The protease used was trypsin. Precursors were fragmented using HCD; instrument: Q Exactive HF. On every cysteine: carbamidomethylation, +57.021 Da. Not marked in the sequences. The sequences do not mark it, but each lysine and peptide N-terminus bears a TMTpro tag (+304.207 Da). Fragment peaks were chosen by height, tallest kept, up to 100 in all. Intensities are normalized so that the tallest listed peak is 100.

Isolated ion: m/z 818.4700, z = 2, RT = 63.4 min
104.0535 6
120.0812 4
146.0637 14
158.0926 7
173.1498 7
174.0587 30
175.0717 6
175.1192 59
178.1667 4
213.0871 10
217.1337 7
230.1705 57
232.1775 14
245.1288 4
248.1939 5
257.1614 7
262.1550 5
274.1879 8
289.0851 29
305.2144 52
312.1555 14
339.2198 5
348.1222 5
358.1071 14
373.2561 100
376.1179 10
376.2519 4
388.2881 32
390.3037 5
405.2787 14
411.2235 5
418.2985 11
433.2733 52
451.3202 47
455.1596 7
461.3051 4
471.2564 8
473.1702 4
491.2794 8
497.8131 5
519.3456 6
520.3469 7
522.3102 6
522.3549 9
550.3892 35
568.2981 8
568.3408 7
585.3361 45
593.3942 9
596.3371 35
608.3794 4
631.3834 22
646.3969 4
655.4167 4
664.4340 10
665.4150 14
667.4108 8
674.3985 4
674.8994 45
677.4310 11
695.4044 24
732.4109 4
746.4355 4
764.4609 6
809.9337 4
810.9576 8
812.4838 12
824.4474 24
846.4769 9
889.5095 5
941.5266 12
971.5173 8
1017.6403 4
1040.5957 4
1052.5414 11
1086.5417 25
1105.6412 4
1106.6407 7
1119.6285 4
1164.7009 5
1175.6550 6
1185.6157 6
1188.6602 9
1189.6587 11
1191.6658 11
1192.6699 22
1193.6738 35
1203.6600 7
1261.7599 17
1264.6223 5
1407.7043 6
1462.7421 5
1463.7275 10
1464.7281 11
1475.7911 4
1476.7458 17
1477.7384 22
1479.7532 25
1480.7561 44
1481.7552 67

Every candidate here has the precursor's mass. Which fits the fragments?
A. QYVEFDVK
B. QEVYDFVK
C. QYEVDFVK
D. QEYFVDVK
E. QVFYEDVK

Best fit: A
Matched b and y ions by option: 14 for A, 8 for B, 10 for C, 8 for D and 8 for E.

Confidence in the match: 99%
Assigned peaks:
m/z 305.2144: cleaved tag
m/z 433.2733: b1
m/z 451.3202: y1
m/z 596.3371: b2
m/z 550.3892: y2
m/z 1086.5417: b6
m/z 824.4474: b4
m/z 695.4044: b3
m/z 665.4150: y3
m/z 405.2787: a1
m/z 812.4838: y4
m/z 941.5266: y5
m/z 971.5173: b5
m/z 667.4108: a3
m/z 1203.6600: y7
m/z 568.3408: a2
m/z 1185.6157: b7
m/z 1040.5957: y6
m/z 120.0812: imm F